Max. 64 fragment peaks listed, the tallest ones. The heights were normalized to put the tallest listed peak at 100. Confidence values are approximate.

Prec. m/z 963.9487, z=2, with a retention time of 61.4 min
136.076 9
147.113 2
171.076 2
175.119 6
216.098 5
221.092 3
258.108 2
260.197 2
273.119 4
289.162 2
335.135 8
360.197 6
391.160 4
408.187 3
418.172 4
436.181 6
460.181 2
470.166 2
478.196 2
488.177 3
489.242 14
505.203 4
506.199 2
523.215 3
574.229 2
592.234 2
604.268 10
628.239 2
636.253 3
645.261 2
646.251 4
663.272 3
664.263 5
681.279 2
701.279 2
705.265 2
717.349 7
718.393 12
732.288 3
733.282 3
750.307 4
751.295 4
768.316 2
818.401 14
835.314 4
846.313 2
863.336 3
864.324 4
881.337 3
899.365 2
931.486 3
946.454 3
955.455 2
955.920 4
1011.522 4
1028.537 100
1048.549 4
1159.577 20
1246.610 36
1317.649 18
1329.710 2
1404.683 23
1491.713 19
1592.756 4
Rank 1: YGNTSSASMPITLDEANR [0.99]
Modified residues: none
Elemental formula: C79H127N23O31S
Precursor mass error: +2.0 ppm
Bonds covered: 16 of 17
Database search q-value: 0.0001
Protein match: Beta-ketoacyl-[acyl-carrier-protein] synthase III (fabH, A0ABX6EJK7)
Location: 282-299
Residues the ladder does not order: Y1-G2
Ions assigned:
ion	m/z
imm Y	136.076
y_1	175.119
int(NT)	216.098
b_2	221.092
int(GNT)	273.119
y_2	289.162
b_3	335.135
y_3	360.197
a_4	408.187
b_4-H2O	418.172
b_4	436.181
y_4	489.242
b_5-H2O	505.203
b_5	523.215
b_6-H2O	592.234
y_5	604.268
b_7-H2O	663.272
b_7-NH3	664.263
b_7	681.279
y_6	717.349
b_8-H2O	750.307
b_8-NH3	751.295
b_8	768.316
y_7	818.401
b_9	899.365
y_8	931.486
y_9	1028.537
y_10	1159.577
y_11	1246.610
y_12	1317.649
y_13	1404.683
y_14	1491.713
y_15	1592.756

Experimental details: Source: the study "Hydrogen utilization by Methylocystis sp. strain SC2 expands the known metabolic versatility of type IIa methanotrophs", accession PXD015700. The sample originates from Methylocystis hydrogenophila. Sample details: strain: SC2; material: cells. Protease used: trypsin. Spectra from Q Exactive.